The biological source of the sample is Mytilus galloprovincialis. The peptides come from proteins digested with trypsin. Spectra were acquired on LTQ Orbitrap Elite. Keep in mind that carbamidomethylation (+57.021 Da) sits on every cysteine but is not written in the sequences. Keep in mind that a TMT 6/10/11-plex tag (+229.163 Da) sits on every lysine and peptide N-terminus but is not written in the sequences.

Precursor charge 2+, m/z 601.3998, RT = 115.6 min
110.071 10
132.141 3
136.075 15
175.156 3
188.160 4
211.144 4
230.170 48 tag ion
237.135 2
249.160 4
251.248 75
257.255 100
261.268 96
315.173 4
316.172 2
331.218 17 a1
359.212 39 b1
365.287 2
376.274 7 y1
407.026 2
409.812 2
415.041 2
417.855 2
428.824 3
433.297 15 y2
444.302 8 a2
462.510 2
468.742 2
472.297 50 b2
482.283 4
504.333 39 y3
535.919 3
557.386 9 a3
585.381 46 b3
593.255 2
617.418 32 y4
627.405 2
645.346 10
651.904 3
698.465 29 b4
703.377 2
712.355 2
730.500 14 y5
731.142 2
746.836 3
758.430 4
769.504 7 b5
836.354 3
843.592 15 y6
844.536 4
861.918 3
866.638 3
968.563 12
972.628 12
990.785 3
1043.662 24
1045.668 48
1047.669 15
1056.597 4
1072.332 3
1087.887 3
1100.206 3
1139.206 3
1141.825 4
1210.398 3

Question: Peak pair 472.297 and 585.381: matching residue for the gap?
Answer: The separation is 113.084, consistent with leucine or isoleucine (L/I) at residue mass 113.084.

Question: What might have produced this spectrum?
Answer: ELIIAGK
Confidence: confident

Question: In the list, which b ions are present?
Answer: b1, b2, b3, b4 and b5.